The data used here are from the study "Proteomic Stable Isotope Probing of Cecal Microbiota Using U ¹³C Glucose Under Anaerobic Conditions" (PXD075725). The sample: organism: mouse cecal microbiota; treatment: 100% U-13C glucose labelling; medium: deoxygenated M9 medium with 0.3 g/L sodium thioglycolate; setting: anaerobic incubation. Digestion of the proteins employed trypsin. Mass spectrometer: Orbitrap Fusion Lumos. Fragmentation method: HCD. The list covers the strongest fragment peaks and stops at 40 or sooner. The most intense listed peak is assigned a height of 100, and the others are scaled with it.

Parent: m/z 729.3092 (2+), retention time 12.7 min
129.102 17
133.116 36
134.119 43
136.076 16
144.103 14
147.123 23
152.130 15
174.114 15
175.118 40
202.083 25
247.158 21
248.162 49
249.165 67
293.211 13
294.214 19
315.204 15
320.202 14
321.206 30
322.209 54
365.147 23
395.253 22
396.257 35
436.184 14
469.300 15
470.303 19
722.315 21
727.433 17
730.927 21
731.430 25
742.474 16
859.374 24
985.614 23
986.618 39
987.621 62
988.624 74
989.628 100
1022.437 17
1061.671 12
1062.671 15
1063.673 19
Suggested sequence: SNYAYHTEAMDR (prob. 0.99)
Calculated mass: 1456.6041 Da
Precursor error: -0.2 ppm
Order taken from the database: S1-N2, T7-D11
Peak identities: 175.118 is y1, 202.083 is b2, 859.374 is y7, 365.147 is b3, 722.315 is y6, 1022.437 is y8, 136.076 is Y immonium, 436.184 is b4